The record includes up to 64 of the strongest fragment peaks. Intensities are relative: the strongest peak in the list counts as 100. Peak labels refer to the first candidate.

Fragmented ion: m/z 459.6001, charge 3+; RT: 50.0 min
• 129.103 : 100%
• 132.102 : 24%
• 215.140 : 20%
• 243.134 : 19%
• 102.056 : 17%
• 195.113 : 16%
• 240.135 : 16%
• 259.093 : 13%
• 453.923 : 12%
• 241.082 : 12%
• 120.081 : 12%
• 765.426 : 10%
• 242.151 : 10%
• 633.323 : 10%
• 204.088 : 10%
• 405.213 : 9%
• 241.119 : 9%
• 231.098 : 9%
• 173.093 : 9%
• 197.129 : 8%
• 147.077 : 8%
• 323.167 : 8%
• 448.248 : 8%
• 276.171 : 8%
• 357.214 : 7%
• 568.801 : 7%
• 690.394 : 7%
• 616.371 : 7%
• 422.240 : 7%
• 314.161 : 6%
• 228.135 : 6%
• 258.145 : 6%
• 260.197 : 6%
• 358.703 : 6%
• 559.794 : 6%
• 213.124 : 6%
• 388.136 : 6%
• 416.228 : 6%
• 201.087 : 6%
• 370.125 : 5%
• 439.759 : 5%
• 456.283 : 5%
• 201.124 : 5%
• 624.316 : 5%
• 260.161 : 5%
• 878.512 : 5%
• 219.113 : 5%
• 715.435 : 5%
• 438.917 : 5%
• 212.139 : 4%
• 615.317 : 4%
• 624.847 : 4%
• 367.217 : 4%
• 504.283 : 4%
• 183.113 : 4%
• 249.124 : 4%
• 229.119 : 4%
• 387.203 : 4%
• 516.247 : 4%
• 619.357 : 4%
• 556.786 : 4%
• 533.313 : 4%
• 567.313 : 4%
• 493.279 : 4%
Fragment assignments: 102.056 = immonium E, 120.081 = immonium F, 132.102 = y1, 240.135 = b2-H2O, 241.119 = b2-NH3, 242.151 = y2-H2O, 243.134 = y2-NH3, 258.145 = b2, 260.161 = y2, 323.167 = b5-NH3++, 357.214 = internal-KEV, 387.203 = b3-H2O, 405.213 = b3, 453.923 = prec-NH3+++, 456.283 = internal-VEKV, 504.283 = internal-FKEV, 533.313 = b4, 616.371 = y5, 624.847 = y10++, 715.435 = y6
Call: KEFKEVEKVQL - 99%
Mods: none
Elemental formula: C63H105N15O19
Calculated monoisotopic mass: 1375.7711 Da
Intensity explained: 32%
Bonds covered: 8 of 10
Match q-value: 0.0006
From protein: Protein FAM228B (FAM228B, P0C875)
Taxon: Homo sapiens
Neutral mass: 1375.778 Da

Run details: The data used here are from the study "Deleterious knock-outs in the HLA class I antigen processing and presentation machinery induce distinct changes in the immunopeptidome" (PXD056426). Biological source: Homo sapiens. Recorded for this sample: strain: HAP1; material: cultured cells; extract: HLA class I immunopeptides (W6/32 immunoprecipitation). No protease was used to prepare these peptides. Instrument: Q Exactive HF (fragmentation by HCD).